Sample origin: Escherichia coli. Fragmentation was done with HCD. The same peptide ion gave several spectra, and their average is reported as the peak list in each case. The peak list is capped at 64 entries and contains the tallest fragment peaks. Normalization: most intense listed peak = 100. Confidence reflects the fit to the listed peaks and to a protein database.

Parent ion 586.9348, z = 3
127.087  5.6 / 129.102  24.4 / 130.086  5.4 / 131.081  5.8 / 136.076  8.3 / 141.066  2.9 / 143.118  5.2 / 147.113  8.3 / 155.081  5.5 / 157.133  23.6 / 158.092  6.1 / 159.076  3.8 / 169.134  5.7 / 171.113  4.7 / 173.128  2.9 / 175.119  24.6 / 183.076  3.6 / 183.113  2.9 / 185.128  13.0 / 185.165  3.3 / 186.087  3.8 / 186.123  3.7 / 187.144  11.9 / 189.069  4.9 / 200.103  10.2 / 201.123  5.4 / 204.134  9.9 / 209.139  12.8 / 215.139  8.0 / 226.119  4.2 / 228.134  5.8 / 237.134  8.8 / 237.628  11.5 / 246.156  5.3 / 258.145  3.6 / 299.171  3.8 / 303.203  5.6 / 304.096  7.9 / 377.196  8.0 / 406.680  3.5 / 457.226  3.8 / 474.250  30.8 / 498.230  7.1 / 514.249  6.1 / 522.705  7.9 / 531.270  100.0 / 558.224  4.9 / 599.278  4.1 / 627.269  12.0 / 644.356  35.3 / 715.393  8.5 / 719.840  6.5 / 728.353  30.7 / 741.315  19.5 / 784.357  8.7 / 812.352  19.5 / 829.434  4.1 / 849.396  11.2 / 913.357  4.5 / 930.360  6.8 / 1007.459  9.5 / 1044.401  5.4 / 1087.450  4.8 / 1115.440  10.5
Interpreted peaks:
- 175.119: y1+ +R
- 246.156: y2+ +A
- 377.196: y3+ +M
- 474.250: y4+ +P
- 237.628: y4++
- 531.270: y5+ +G
- 644.356: y6+ +L
- 715.393: y7+ +A
- 829.434: y8+ +N
- 728.353: y13++
- 189.069: b2+ +MG
- 304.096: b3+ +D
- 930.360: b8+
- 1044.401: b9+ +N
- 522.705: b9++
- 1115.440: b10+ +A
- 558.224: b10++
- 158.092: y1-NH3+
- 457.226: y4-NH3+
- 514.249: y5-NH3+
- 719.840: y13-NH3++
- 1087.450: a10+
- 127.087: internal GP-CO
- 143.118: internal LG-CO
- 155.081: internal GP
- 157.133: internal AL-CO
- 171.113: internal LG
- 185.128: internal AL
- 186.087: internal NA
- 299.171: internal NAL
- 498.230: internal PRDE
- 627.269: internal PRDEE
- 741.315: internal PRDEEN
Assignment: MGDPRDEENALGPMAR, confident, 99%
Formula: C70H115N23O26S2 | Calculated monoisotopic mass: 1757.7825 Da | Cleavages seen: 10 of 15 | Protein match: Succinate semialdehyde dehydrogenase [NAD(P)+] Sad (sad, P76149) | Residues: 297-312 | Species: Escherichia coli | Order not shown by the fragments: M1-G2, P4-E8